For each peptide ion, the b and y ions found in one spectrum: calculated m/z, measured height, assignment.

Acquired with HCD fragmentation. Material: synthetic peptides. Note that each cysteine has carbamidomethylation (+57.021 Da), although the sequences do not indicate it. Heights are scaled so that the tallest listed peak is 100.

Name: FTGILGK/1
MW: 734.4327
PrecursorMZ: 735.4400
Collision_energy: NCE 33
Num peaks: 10
147.113 16 y1
204.134 43 y2
249.123 21 b2
306.145 46 b3
317.218 100 y3
419.229 50 b4
430.302 8 y4
487.324 25 y5
532.313 9 b5
588.372 10 y6

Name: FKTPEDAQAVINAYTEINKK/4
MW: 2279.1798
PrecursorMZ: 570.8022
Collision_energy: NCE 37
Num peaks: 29
147.113 41 y1
275.208 26 y2
276.171 62 b2
299.168 41 y7(3+)
359.674 14 b6(2+)
377.218 34 b3
389.251 51 y3
395.193 20 b7(2+)
448.248 16 y7(2+)
459.222 12 b8(2+)
474.271 9 b4
483.766 13 y8(2+)
494.740 8 b9(2+)
502.335 46 y4
540.788 34 y9(2+)
597.330 44 y10(2+)
603.314 19 b5
631.377 44 y5
646.864 19 y11(2+)
682.383 17 y12(2+)
718.341 30 b6
732.425 100 y6
789.378 21 b7
895.488 92 y7
917.436 17 b8
966.525 71 y8
988.473 16 b9
1080.568 96 y9
1193.652 31 y10

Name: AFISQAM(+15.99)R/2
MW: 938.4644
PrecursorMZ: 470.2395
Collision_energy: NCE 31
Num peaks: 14
175.119 6 y1
219.113 56 b2
261.129 2 y4(2+)
304.645 2 y5(2+)
322.154 3 y2
332.197 4 b3
361.187 7 y6(2+)
393.191 10 y3
419.229 2 b4
434.721 2 y7(2+)
521.250 18 y4
608.282 100 y5
721.366 57 y6
868.435 2 y7

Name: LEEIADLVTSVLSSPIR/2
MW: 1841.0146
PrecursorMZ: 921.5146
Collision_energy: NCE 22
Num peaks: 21
372.177 17 b3
385.256 25 y3
472.288 19 y4
485.261 16 b4
556.298 7 b5
559.320 44 y5
671.325 25 b6
672.404 78 y6
771.472 34 y7
784.409 34 b7
800.451 7 y15(2+)
858.504 43 y8
883.477 47 b8
959.552 100 y9
984.525 18 b9
1058.620 41 y10
1071.557 7 b10
1170.625 27 b11
1283.709 21 b12
1286.731 29 y12
1357.769 37 y13

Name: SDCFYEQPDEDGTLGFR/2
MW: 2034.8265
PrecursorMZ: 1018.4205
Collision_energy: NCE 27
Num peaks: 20
175.119 3 y1
203.066 1 b2
322.187 1 y2
363.097 17 b3
379.209 9 y3
492.293 3 y4
510.165 11 b4
593.341 1 y5
650.362 12 y6
673.229 12 b5
765.389 5 y7
802.271 10 b6
894.432 7 y8
930.330 8 b7
1009.458 5 y9
1106.511 100 y10
1234.570 20 y11
1363.612 22 y12
1526.676 13 y13
1673.744 3 y14

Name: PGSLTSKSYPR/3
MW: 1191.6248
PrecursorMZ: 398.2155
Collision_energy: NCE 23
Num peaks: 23
155.081 5 b2
175.119 2 y1
242.114 4 b3
261.637 2 y4(2+)
272.172 11 y2
325.685 5 y5(2+)
336.190 2 b7(2+)
355.198 4 b4
369.201 6 y6(2+)
379.706 4 b8(2+)
419.725 6 y7(2+)
435.235 11 y3
456.245 3 b5
461.237 1 b9(2+)
476.267 4 y8(2+)
519.783 20 y9(2+)
522.267 55 y4
543.277 4 b6
548.293 100 y10(2+)
650.362 5 y5
671.372 3 b7
737.394 5 y6
838.442 3 y7

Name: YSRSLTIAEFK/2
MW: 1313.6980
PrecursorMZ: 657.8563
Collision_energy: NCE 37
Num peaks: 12
147.113 55 y1
294.181 69 y2
354.687 2 b6(2+)
407.204 7 b3
423.224 7 y3
494.261 10 y4
607.320 3 b5
708.367 35 b6
821.452 28 b7
892.489 42 b8
1021.531 100 b9
1168.600 11 b10

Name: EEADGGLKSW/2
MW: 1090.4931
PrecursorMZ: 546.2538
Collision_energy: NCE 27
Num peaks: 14
205.097 85 y1
259.092 53 b2
292.129 51 y2
330.130 11 b3
381.693 27 y7(2+)
417.211 37 y8(2+)
420.224 38 y3
533.308 13 y4
590.330 39 y5
647.351 40 y6
672.284 3 b7
762.378 100 y7
833.415 89 y8
887.411 14 b9

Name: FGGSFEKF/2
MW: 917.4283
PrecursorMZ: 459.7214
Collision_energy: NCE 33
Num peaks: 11
166.086 100 y1
205.097 50 b2
262.119 11 b3
294.181 90 y2
349.151 12 b4
423.224 21 y3
570.292 14 y4
657.324 10 y5
714.346 28 y6
753.357 7 b7
771.367 96 y7

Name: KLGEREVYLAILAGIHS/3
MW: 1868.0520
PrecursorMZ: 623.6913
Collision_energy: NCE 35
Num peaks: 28
106.050 5 y1
242.186 4 b2
243.109 100 y2
299.171 2 y6(2+)
356.193 7 y3
357.201 4 b6(2+)
406.735 10 b7(2+)
413.214 21 y4
484.251 46 y5
488.267 23 b8(2+)
544.809 32 b9(2+)
580.327 61 b10(2+)
597.336 48 y6
636.869 24 b11(2+)
693.411 8 b12(2+)
710.420 22 y7
713.394 3 b6
728.930 2 b13(2+)
757.440 5 b14(2+)
781.457 22 y8
812.462 11 b7
814.444 15 y15(2+)
870.986 13 y16(2+)
894.541 4 y9
975.526 18 b8
1088.610 9 b9
1159.647 24 b10
1272.731 7 b11

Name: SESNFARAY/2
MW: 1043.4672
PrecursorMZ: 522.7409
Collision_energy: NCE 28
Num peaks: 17
182.081 24 y1
217.082 61 b2
253.118 8 y2
304.114 11 b3
371.188 1 y6(2+)
409.219 17 y3
414.704 3 y7(2+)
418.157 5 b4
479.225 2 y8(2+)
480.257 56 y4
565.225 4 b5
627.325 63 y5
741.368 32 y6
792.363 6 b7
828.400 100 y7
863.401 5 b8
957.442 1 y8

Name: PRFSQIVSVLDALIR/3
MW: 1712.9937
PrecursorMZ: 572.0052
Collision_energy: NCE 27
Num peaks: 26
175.119 8 y1
201.118 2 b3(2+)
288.203 3 y2
308.664 15 b5(2+)
350.721 3 y6(2+)
365.206 29 b6(2+)
401.230 2 b3
401.287 10 y3
414.740 17 b7(2+)
443.771 2 y8(2+)
458.256 18 b8(2+)
472.324 20 y4
493.306 2 y9(2+)
564.332 3 b10(2+)
587.351 71 y5
616.320 43 b5
621.846 6 b11(2+)
657.364 6 b12(2+)
700.435 83 y6
729.404 64 b6
799.504 21 y7
828.473 22 b7
886.536 100 y8
915.505 10 b8
985.604 13 y9
1014.573 14 b9

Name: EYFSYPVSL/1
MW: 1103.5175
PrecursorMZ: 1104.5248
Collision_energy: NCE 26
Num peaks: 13
219.134 4 y2
293.113 8 b2
318.202 1 y3
415.255 100 y4
440.182 6 b3
527.214 8 b4
578.318 14 y5
665.350 2 y6
690.277 8 b5
787.330 2 b6
812.419 2 y7
886.398 3 b7
973.430 2 b8